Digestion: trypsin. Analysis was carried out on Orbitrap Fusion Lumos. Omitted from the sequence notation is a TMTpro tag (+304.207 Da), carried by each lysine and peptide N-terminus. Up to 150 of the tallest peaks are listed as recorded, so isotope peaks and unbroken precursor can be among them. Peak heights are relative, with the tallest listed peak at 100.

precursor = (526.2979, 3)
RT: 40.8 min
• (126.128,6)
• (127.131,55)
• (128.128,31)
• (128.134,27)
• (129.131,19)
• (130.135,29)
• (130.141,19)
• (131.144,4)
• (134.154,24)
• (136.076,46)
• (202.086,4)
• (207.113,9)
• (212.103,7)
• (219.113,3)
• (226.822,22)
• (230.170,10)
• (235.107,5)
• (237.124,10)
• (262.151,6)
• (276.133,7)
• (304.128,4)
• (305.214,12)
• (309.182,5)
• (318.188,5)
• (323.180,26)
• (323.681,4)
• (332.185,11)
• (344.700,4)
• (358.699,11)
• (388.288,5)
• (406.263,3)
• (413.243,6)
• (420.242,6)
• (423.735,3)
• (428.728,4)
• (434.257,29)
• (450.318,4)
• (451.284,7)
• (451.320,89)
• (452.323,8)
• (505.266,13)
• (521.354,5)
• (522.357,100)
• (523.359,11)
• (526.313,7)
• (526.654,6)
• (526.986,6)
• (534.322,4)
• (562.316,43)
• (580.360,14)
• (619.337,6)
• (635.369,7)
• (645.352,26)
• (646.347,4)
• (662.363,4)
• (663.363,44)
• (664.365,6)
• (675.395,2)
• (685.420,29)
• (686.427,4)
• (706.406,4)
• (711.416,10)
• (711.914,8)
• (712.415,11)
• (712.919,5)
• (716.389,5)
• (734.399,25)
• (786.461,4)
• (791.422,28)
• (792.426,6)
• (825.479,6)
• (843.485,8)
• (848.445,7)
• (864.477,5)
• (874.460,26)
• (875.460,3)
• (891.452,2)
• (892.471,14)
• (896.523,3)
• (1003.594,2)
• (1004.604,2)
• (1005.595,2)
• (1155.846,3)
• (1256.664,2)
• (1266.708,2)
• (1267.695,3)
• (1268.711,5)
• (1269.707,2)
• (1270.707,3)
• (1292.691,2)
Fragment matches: 522.357 [y2+] | 451.320 [y1+] | 127.131 [reporter ion] | 136.076 [Y immonium] | 663.363 [b3+] | 562.316 [b2+] | 128.128 [reporter ion] | 434.257 [b1+] | 685.420 [y3+] | 130.135 [reporter ion] | 791.422 [b5+] | 128.134 [reporter ion] | 645.352 [b3-H2O+] | 874.460 [b6-H2O+] | 734.399 [b4+] | 134.154 [reporter ion] | 130.141 [reporter ion] | 129.131 [reporter ion] | 892.471 [b6+] | 305.214 [tag ion] | 523.359 [y2+ M+1] | 207.113 [internal YA-CO] | 843.485 [y5+] | 452.323 [y1+ M+1] | 635.369 [a3+] | 413.243 [y5-H2O++] | 792.426 [b5+ M+1] | 825.479 [y5-H2O+] | 126.128 [reporter ion] | 664.365 [b3+ M+1] | 716.389 [b4-H2O+] | 864.477 [a6+] | 235.107 [internal YA] | 706.406 [a4+] | 686.427 [y3+ M+1] | 534.322 [a2+] | 131.144 [reporter ion] | 786.461 [y4+] | 406.263 [a1+] | 875.460 [b6-H2O+ M+1] | 896.523 [y6-H2O+]
Interpretation: EQTAGTYAK 99%
Modified residues: only the fixed ones; Calculated mass: 1575.8754 Da; Mass error: -2.2 ppm; Explained intensity: 73%; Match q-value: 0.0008; Residues whose order the peaks leave open: none